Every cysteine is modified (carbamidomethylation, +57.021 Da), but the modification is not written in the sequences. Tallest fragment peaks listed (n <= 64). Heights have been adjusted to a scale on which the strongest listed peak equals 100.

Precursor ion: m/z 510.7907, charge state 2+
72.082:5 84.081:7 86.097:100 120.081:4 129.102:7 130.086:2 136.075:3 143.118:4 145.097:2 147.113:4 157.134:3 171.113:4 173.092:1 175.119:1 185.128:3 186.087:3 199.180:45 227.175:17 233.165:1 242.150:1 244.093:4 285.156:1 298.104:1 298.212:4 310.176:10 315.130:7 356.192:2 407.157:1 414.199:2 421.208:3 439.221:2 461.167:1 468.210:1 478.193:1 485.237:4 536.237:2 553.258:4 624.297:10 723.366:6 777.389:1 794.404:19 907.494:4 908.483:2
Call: ILAVANEYK
Probability: 99%
PTMs: none
Formula: C47H77N11O14
Calculated monoisotopic mass: 1019.5651 Da
Mass error: +1.7 ppm
Intensity explained: 93%
Source protein: RuBisCO-associated protein (P39657)
Location: 208-216
Precursor neutral mass: 1019.567 Da
Residues whose order the peaks leave open: none
Assigned peaks:
72.082 5 imm. V
84.081 7 imm. K-NH3
86.097 100 imm. L/I
120.081 4 n/a
129.102 7 y1-H2O
130.086 2 y1-NH3
136.075 3 imm. Y
143.118 4 int(AV-CO)
145.097 2 n/a
147.113 4 y1
157.134 3 int(LA-CO)
171.113 4 int(AV)
173.092 1 n/a
175.119 1 n/a
185.128 3 int(LA)
186.087 3 int(AN)
199.180 45 a2
227.175 17 b2
233.165 1 n/a
242.150 1 int(AVA)
244.093 4 int(NE)
285.156 1 int(VAN)
298.104 1 n/a
298.212 4 b3
310.176 10 y2
315.130 7 int(ANE)
356.192 2 int(AVAN)
407.157 1 int(NEY)
414.199 2 int(VANE)
421.208 3 y3-H2O
439.221 2 y3
461.167 1 n/a
468.210 1 n/a
478.193 1 int(ANEY)
485.237 4 n/a
536.237 2 y4-NH3
553.258 4 y4
624.297 10 y5
723.366 6 y6
777.389 1 n/a
794.404 19 y7
907.494 4 y8
908.483 2 n/a

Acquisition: Species sampled: Glycine max. Conditions of this sample: material: leaf; setting: growth chamber, vermiculite; time: 28 days after planting. The sample was digested using trypsin. What were the spectra measured on? Q Exactive HF.